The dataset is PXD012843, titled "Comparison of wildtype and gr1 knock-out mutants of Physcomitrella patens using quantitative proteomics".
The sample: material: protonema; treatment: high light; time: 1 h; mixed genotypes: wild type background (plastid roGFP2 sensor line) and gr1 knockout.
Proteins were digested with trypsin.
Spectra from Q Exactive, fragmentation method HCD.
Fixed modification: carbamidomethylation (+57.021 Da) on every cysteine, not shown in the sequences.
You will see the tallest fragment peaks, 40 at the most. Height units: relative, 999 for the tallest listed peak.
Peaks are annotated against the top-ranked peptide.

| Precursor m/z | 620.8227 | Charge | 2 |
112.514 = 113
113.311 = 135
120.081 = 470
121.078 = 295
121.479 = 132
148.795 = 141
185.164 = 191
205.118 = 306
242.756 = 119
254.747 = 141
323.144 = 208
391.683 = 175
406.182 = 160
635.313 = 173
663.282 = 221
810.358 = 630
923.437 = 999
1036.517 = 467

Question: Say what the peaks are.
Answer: 120.08 -> imm(F) | 205.12 -> y2 | 323.14 -> b3 | 663.28 -> b6 | 810.36 -> b7 | 923.44 -> b8 | 1036.52 -> b9

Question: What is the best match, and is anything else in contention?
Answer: NAHPNEFLLVS
Confidence: very strong
Alternative assignments: -